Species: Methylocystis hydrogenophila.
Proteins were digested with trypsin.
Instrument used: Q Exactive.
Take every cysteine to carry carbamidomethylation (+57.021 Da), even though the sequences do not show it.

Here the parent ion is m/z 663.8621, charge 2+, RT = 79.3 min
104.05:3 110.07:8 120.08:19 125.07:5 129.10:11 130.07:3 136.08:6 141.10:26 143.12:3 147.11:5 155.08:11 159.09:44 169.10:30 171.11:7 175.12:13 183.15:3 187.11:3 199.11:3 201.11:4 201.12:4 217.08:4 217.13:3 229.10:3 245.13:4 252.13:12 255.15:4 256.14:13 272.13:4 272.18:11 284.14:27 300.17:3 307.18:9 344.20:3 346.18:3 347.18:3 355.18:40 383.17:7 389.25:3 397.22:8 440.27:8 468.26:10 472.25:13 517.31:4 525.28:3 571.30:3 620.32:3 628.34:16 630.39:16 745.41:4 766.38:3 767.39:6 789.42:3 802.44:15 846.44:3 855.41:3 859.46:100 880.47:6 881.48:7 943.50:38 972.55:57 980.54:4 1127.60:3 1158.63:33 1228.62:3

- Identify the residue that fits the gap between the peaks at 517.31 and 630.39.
  The distance between the peaks is 113.08, which fits the residue mass of leucine or isoleucine (L/I), 113.08.

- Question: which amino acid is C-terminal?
  Residue: arginine (R).

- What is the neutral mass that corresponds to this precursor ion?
  Take the m/z, subtract 1.00728, multiply what remains by 2, and you get 1325.710 Da.

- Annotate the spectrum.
  y8 859.46
y9 972.55
imm(W) 159.09
b3 355.18
y10 1158.63
b2 169.10
internal-PW 284.14
a2 141.10
y11^2 628.34
y5 630.39
y7 802.44
internal-PW-CO 256.14
y1 175.12
internal-WL-CO 272.18
b4 468.26
internal-PWL 397.22
a4 440.27
internal-LG 171.11
y4 517.31
y3 389.25
internal-LG-CO 143.12
b5 525.28
y10-NH3^2 571.30
internal-WL 300.17

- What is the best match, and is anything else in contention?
  APWLGGDLQTLR, near certain, 99%

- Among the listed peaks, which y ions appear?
  y1, y3, y4, y5, y7, y8, y9, y10 and y11.